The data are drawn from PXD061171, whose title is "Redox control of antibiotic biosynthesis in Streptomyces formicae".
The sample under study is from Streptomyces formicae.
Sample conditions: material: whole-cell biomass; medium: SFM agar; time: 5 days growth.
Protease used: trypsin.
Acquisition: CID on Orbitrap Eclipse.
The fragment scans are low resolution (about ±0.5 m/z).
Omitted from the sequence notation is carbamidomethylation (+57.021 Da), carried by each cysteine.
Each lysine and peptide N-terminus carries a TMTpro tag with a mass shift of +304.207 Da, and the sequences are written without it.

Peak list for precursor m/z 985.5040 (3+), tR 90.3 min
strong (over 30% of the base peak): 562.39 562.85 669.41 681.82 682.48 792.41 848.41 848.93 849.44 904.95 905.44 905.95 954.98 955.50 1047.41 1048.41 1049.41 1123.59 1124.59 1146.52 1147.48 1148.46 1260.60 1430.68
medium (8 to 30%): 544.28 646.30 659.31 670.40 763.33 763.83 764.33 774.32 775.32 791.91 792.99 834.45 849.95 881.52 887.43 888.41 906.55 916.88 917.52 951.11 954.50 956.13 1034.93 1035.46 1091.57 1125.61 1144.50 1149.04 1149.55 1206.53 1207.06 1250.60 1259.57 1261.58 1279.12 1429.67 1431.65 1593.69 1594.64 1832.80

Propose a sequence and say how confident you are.
1. QVHPDLEPAAYGLLVCLDDSGPQR - 0.99

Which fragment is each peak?
* 544.28 = y5
* 562.39 = b7²⁺
* 646.30 = b9²⁺
* 659.31 = y6
* 669.41 = b3
* 670.40 = b3 iso1
* 681.82 = b10²⁺
* 763.83 = b11²⁺
* 774.32 = y7
* 792.41 = b12²⁺
* 848.93 = b13²⁺
* 881.52 = b5
* 887.43 = y8
* 905.44 = b14²⁺
* 916.88 = y17²⁺
* 954.98 = b15²⁺
* 1034.93 = b16²⁺
* 1047.41 = y9
* 1091.57 = b17²⁺
* 1123.59 = b7
* 1124.59 = b7 iso1
* 1146.52 = y10
* 1149.04 = b18²⁺
* 1206.53 = b19²⁺
* 1259.57 = y11
* 1429.67 = y13